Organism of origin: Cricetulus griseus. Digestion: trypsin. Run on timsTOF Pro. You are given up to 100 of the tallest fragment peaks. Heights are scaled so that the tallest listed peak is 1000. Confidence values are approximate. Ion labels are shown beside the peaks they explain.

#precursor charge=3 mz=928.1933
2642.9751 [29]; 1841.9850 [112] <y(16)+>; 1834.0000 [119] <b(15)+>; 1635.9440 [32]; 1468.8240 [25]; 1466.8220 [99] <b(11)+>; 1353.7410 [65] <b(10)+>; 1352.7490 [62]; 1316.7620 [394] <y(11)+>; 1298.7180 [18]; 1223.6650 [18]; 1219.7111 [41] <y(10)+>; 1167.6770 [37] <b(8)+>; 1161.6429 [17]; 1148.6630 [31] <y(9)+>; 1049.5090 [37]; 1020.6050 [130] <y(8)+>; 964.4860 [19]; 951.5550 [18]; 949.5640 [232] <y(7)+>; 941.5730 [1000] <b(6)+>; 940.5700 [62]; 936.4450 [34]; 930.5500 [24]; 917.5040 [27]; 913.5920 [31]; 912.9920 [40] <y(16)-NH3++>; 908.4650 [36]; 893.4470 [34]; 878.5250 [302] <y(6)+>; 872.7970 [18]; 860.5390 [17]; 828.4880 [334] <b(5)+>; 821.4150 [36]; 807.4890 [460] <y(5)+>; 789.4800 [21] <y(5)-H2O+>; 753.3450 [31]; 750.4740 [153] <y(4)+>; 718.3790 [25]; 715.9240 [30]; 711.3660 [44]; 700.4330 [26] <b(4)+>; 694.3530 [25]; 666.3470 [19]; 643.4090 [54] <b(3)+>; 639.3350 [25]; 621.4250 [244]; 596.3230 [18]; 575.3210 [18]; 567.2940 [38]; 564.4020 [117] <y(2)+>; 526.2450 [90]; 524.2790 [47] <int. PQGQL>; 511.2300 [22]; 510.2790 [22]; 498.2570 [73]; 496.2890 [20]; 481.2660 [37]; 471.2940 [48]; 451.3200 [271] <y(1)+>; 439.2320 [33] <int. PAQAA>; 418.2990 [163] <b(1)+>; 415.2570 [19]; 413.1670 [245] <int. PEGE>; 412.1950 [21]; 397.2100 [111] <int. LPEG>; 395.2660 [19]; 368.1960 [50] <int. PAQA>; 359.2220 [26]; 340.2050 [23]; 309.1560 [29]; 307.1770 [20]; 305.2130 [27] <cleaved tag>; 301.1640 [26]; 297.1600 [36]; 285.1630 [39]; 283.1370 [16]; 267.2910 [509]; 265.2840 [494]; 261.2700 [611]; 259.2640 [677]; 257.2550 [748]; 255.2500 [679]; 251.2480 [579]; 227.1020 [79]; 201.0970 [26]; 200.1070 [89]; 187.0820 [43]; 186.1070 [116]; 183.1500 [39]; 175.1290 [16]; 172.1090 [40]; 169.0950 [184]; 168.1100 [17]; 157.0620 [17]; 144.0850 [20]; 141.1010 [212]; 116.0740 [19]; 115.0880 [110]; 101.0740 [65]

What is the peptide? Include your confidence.
[TMTpro]-LPQGQLPEGELPAQAAAGADLK[TMTpro], high

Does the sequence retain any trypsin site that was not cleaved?
The peptide contains none.